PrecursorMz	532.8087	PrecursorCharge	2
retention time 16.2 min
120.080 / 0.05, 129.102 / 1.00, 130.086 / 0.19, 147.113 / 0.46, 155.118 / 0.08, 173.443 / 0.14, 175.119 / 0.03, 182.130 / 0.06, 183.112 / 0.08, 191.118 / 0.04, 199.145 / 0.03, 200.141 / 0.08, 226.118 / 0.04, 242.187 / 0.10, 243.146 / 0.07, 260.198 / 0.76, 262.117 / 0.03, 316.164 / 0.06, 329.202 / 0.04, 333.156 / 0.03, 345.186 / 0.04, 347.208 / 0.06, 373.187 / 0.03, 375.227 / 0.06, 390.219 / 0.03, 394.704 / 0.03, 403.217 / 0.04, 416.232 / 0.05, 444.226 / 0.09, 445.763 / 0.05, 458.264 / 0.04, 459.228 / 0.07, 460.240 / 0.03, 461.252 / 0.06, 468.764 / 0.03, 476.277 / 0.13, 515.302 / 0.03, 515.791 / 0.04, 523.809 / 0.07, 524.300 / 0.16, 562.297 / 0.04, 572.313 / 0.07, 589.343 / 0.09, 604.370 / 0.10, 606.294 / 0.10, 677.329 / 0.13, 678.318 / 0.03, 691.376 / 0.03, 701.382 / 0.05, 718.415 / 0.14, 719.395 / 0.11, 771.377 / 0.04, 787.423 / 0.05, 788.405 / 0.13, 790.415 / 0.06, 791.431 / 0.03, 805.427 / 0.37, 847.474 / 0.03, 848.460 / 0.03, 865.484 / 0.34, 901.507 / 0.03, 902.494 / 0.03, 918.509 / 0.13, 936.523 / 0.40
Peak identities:
y1: 147.11
y2: 260.20
y3: 375.23
y4: 476.28
y5: 604.37
y6: 718.42
y7: 865.48
y8: 936.52
y8++: 468.76
b2: 200.14
b3: 347.21
b4: 461.25
b7: 805.43
b7++: 403.22
b8: 918.51
y1-H2O: 129.10
y1-NH3: 130.09
y2-H2O: 242.19
y4-H2O: 458.26
y6-NH3: 701.38
y7-H2O: 847.47
y7-NH3: 848.46
b2-H2O: 182.13
b2-NH3: 183.11
b3-H2O: 329.20
b4-NH3: 444.23
b7-H2O: 787.42
b7-NH3: 788.41
b7-NH3++: 394.70
parent-H2O++: 523.81
parent-NH3++: 524.30
internal NK: 243.15
internal AFN: 333.16
internal FNK: 390.22
Imm-F: 120.08
Call: KAFNKTDLK, probability 99%
Calculated monoisotopic mass: 1063.6026 Da | Precursor mass error: +0.2 ppm | Matched intensity: 78% | Taxon: Fusobacterium nucleatum

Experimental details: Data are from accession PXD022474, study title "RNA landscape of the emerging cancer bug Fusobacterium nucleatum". organism=Fusobacterium nucleatum subsp. nucleatum ATCC 23726. Digestion was done with trypsin. Note that the data were acquired on Orbitrap Fusion with HCD fragmentation.